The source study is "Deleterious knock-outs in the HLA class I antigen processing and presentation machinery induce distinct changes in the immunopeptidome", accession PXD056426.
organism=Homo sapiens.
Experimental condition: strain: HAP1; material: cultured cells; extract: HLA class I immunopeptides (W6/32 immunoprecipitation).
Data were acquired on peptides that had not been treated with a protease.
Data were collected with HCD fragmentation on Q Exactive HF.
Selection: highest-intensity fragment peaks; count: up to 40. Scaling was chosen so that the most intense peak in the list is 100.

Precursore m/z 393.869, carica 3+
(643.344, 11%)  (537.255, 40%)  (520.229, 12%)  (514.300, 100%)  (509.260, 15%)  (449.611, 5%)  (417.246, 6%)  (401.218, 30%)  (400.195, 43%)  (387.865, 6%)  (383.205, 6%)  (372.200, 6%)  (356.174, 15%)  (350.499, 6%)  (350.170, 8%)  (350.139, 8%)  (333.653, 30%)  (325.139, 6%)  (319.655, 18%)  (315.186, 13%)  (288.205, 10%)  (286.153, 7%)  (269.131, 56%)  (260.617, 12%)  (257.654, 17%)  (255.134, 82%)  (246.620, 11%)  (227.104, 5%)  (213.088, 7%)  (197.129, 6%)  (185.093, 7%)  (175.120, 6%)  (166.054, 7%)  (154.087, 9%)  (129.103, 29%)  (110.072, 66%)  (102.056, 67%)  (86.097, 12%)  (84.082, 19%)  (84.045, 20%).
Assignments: y2 288.21, y3 417.25, y4 514.30, y4(2+) 257.65, y5 643.34, b2 286.15, b3 400.20, b4 537.26, b4(2+) 269.13, b5(2+) 333.65, b4-NH3 520.23, b4-NH3(2+) 260.62, b5-NH3(2+) 325.14, a3 372.20, a4 509.26, precursor-H2O(3+) 387.87, EP internal 227.10, PER internal 383.21, imm E-H2O 84.05, imm L/I 86.10, imm E 102.06, imm H 110.07
Putative IDs: {"RENHEPERL": "99%"}
Matched intensity: 66%; Backbone bonds with an ion: 6 of 8; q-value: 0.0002; Protein match: Enhancer of polycomb homolog 2 (EPC2, Q52LR7); Taxon: Homo sapiens; Measured neutral mass: 1178.585 Da